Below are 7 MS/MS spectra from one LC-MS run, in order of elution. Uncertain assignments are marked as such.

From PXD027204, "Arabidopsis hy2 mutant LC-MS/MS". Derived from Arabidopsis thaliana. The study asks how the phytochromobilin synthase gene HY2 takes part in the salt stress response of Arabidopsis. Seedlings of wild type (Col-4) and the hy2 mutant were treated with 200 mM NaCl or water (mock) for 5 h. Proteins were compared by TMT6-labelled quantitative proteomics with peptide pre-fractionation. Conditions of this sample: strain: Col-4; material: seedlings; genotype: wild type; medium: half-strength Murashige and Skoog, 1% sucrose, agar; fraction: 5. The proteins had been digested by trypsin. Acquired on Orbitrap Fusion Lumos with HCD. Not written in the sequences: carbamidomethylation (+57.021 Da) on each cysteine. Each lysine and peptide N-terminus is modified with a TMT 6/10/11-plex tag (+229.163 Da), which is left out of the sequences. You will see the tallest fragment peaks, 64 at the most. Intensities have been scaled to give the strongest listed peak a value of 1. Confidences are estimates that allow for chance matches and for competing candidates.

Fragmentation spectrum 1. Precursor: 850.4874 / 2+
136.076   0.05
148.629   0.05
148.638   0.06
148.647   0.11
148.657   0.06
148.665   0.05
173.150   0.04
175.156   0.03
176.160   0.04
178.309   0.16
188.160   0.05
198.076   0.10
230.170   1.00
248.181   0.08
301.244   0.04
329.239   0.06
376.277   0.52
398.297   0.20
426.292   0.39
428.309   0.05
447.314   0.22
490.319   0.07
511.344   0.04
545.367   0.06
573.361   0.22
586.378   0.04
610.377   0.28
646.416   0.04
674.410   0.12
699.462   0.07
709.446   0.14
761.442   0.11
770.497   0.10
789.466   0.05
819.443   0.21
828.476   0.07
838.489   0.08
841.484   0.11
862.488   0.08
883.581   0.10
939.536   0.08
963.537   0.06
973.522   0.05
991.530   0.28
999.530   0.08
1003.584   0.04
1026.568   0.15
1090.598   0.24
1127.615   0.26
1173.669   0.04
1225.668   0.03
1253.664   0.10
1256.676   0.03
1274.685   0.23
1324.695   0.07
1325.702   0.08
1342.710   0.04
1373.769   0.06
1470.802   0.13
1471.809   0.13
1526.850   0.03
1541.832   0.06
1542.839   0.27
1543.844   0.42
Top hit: PVFTSTEVYAK
Assignment confidence: near certain, 99%
Modifications: only the fixed ones
Peak labels:
136.076 Y immonium
230.170 whole tag
376.277 y1
398.297 a2
426.292 b2
447.314 y2
545.367 a3
573.361 b3
610.377 y3
646.416 a4
674.410 b4
709.446 y4
761.442 b5
838.489 y5
841.484 precursor-H2O++
862.488 b6
939.536 y6
963.537 a7
973.522 b7-H2O
991.530 b7
1026.568 y7
1090.598 b8
1127.615 y8
1225.668 a9
1253.664 b9
1256.676 y9-H2O
1274.685 y9
1324.695 b10
1325.702 b10 isotope

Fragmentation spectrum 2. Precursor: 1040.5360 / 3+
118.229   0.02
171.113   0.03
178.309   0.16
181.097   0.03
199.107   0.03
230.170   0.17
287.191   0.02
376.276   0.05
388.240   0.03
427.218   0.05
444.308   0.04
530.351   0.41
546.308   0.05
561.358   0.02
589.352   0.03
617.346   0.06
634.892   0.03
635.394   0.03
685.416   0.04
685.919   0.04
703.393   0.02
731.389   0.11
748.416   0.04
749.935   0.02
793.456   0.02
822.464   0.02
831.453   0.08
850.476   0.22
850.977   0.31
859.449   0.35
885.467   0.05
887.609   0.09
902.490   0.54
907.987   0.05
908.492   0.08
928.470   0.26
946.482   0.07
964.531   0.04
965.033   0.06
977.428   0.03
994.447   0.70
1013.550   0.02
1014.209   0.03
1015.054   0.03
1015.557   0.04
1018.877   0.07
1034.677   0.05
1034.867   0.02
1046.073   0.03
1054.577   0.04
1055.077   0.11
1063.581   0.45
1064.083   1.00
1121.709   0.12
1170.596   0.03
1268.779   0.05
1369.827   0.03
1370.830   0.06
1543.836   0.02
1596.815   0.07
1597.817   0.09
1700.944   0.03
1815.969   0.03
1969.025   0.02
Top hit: GTGTANQCPTIDGGSETFSFKAGK selected as M+1
Assignment confidence: likely, 75%
Other contenders: another sequence or form, long shot, 25%
Peak labels:
230.170 whole tag
287.191 b1
376.276 y1
388.240 b2
546.308 b4
589.352 a5
617.346 b5
703.393 a6
731.389 b6
831.453 a7
859.449 b7

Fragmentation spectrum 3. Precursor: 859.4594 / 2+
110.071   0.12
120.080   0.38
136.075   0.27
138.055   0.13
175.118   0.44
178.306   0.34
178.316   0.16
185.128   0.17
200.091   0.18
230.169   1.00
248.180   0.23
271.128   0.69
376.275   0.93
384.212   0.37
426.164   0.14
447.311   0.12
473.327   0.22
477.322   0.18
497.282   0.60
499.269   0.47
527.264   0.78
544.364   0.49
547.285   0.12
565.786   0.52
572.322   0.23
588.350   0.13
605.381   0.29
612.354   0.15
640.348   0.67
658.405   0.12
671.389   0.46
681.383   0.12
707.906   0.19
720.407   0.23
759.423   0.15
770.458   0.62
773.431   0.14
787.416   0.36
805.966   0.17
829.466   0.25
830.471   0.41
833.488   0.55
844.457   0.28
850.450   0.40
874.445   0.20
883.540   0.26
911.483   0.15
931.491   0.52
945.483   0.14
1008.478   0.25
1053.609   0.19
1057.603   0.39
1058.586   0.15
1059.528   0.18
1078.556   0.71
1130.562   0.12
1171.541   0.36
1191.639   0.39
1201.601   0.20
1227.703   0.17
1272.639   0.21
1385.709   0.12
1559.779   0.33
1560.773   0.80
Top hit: D(-h2o)EALFSANAAALASR
Assignment confidence: likely, 75%
Other contenders: DE(-h2o)ALFSANAAALASR, long shot, 15%
Too few site-determining ions to place the modification firmly.
Peak labels (best match):
120.080 F immonium
175.118 y1
230.169 whole tag
499.269 a3
527.264 b3
588.350 y6
612.354 a4
640.348 b4
759.423 a5
787.416 b5
844.457 y9
850.450 precursor-H2O++
874.445 b6
931.491 y10
945.483 b7
1059.528 b8
1078.556 y11
1130.562 b9
1191.639 y12
1201.601 b10
1272.639 b11
1385.709 b12

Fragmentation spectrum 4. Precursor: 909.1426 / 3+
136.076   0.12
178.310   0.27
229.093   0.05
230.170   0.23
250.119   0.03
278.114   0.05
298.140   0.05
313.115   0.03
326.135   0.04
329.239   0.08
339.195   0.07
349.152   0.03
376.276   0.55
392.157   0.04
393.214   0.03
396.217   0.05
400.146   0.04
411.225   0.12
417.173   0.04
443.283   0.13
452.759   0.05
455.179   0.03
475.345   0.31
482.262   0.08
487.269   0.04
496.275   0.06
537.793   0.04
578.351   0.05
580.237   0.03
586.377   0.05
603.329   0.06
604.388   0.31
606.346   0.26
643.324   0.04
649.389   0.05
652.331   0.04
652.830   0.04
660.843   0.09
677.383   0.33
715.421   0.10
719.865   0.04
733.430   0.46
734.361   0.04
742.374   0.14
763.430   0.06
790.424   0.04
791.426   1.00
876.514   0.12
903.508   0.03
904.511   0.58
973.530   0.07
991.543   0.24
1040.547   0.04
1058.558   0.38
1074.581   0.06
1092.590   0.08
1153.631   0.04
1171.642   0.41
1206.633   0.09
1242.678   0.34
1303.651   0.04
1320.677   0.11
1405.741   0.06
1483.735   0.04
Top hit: VNYANISTNNYALD(-h2o)EVEEVK
Assignment confidence: likely, 75%
Other contenders: VNYANISTNNYALDE(-h2o)VEEVK, long shot, 15%
Too few site-determining ions to place the modification firmly.
Peak labels (best match):
136.076 Y immonium
229.093 int. NN
230.170 whole tag
250.119 int. NY-CO
278.114 int. NY
326.135 int. D(-h2o)EV
329.239 b1
349.152 int. NYA
376.276 y1
392.157 int. NNY
417.173 int. STNN
443.283 b2
455.179 int. D(-h2o)EVE
475.345 y2
578.351 a3
586.377 y3-H2O
604.388 y3
606.346 b3
649.389 a4
677.383 b4
715.421 y4-H2O
733.430 y4
763.430 a5
791.426 b5
876.514 a6
904.511 b6
973.530 b7-H2O
991.543 b7
1040.547 y7-H2O
1058.558 y7
1074.581 b8-H2O
1092.590 b8
1153.631 y8-H2O
1171.642 y8
1206.633 b9
1242.678 y9
1303.651 b10-NH3
1320.677 b10
1405.741 y10
1483.735 b11

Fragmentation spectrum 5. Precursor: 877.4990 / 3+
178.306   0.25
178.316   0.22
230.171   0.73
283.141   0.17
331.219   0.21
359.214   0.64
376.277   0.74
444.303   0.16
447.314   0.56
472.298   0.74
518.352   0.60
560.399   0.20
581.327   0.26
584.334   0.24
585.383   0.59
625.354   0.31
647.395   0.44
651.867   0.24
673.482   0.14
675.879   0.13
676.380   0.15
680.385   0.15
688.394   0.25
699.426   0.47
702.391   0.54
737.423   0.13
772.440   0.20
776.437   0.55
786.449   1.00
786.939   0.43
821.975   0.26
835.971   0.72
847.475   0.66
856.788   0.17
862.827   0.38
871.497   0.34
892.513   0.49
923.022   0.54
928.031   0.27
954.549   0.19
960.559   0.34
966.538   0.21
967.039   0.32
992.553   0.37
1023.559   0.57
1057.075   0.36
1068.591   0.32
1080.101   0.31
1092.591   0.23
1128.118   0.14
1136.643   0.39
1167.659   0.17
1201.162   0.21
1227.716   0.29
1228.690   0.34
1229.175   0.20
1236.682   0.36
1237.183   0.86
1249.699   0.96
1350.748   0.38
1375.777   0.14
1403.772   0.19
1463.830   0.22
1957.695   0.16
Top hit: no reliable match

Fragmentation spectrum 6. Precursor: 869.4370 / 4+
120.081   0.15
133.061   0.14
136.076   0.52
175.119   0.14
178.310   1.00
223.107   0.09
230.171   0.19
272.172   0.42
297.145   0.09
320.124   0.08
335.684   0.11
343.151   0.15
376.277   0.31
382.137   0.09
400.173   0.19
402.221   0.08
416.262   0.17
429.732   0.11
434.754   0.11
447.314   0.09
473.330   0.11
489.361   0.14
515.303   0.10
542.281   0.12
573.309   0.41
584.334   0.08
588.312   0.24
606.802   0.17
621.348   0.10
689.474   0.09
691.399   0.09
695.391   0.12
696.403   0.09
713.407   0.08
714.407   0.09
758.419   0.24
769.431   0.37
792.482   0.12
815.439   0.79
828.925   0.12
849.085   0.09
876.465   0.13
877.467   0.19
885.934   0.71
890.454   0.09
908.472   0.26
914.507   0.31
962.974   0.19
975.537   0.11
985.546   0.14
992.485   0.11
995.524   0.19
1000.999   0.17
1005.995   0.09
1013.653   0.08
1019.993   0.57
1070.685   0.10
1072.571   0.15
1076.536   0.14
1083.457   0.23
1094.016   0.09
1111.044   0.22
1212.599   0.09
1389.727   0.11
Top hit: EVDPVVYNMLHEDPGNISYSAVGGLGDQIR selected as M+1
Assignment confidence: near certain, 99%
Modifications: only the fixed ones
Peak labels:
136.076 Y immonium
175.119 y1
230.171 whole tag
382.137 int. HED
416.262 y3
573.309 b3
588.312 y5
758.419 y7
769.431 b5
815.439 y8
885.934 b13++
914.507 y9
962.974 b15++
985.546 y10
1019.993 b16++
1072.571 y11
1076.536 b17++
1111.044 b18-H2O++
1389.727 b10

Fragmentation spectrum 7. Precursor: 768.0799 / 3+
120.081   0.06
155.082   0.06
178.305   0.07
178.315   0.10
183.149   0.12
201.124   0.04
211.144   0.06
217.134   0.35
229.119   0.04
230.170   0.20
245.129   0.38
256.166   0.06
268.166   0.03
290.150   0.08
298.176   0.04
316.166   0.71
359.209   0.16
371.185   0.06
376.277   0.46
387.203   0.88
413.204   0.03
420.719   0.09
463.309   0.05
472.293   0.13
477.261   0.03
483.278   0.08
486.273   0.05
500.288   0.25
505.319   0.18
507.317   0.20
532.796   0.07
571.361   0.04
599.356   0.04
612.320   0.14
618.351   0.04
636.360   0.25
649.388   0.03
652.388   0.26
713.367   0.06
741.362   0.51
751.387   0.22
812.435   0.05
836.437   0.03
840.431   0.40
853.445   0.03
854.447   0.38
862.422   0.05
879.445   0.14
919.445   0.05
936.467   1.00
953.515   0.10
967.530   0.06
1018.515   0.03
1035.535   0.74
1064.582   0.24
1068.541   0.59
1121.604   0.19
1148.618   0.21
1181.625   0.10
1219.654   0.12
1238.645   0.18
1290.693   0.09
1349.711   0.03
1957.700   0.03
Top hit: N(-nh3)GVEEVLDLGPLSDFEK
Assignment confidence: likely, 70%
Other contenders: another sequence or form, long shot, 30%
Peak labels:
120.081 F immonium
230.170 whole tag
268.166 int. LGP
298.176 int. PLS
376.277 y1
413.204 int. PLSD
483.278 b3
505.319 y2
532.796 y7++
612.320 b4
652.388 y3
713.367 a5
741.362 b5
812.435 a6
836.437 y5-H2O
840.431 b6
854.447 y5
953.515 b7
967.530 y6
1064.582 y7
1068.541 b8
1121.604 y8
1181.625 b9
1238.645 b10
1349.711 y10